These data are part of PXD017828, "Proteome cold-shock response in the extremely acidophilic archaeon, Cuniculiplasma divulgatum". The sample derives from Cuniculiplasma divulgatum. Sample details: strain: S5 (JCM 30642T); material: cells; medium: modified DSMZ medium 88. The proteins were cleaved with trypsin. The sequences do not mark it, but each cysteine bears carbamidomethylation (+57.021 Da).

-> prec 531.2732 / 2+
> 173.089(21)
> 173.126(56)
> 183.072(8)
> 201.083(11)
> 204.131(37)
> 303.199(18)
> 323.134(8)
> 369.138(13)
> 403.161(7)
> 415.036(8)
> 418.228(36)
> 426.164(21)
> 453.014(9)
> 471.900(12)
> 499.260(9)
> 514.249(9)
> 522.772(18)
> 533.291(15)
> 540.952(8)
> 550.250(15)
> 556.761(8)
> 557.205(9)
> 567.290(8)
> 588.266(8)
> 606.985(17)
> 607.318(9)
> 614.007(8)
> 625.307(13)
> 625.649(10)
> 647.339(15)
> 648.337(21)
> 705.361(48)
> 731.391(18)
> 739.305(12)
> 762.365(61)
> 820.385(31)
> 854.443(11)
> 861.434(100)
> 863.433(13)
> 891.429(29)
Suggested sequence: SLVDNSGEIK [90%]
Formula: C44H76N12O18; Monoisotopic mass: 1060.5401 Da; Precursor error: -7.7 ppm; Explained intensity: 34%; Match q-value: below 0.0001; Precursor neutral mass: 1060.532 Da; Order taken from the database: S1-L2, S6-K10
Annotated peaks:
- 533.291: y5
- 647.339: y6
- 762.365: y7
- 861.434: y8
- 173.126: a2
- 522.772: p-NH3^2